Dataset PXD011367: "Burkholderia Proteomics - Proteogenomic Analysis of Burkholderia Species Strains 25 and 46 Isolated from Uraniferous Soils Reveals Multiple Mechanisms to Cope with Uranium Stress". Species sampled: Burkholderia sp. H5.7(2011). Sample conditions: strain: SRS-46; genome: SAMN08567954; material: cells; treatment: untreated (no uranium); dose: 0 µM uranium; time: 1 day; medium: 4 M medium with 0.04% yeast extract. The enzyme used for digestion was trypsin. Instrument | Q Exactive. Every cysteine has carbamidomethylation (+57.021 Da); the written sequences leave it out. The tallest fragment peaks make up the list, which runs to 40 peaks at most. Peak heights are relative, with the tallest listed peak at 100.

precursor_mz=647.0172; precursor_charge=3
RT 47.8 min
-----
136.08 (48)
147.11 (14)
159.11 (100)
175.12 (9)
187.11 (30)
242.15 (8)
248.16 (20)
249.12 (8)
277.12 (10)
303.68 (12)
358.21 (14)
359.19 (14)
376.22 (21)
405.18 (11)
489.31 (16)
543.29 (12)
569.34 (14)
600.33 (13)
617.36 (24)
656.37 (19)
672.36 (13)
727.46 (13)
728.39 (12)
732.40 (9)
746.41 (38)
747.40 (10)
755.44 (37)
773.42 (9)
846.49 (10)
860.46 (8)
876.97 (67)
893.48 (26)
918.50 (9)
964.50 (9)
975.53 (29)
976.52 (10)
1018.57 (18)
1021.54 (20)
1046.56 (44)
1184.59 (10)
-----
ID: SVAERIVYGAFEQIQTK, probability 99%
Modified residues: none; Molecular formula: C87H139N23O27; Mass error: +4.5 ppm; Matched intensity: 87%; Backbone bonds with an ion: 13 of 16; Stretches of unproven order: S1-V2, A3-R5
Fragment assignments:
  136.08 immonium Y
  147.11 y1
  159.11 a2
  187.11 b2
  242.15 int(QI)
  248.16 y2
  249.12 int(FE-CO)
  277.12 int(FE)
  358.21 y3-H2O
  359.19 y3-NH3
  376.22 y3
  405.18 int(FEQ)
  489.31 y4
  543.29 b5
  600.33 y5-NH3
  617.36 y5
  656.37 b6
  728.39 y6-H2O
  746.41 y6
  755.44 b7
  773.42 b14-H2O 2+
  876.97 y15 2+
  893.48 y7
  918.50 b8
  964.50 y8
  975.53 b9
  1018.57 a10
  1021.54 y9
  1046.56 b10
  1184.59 y10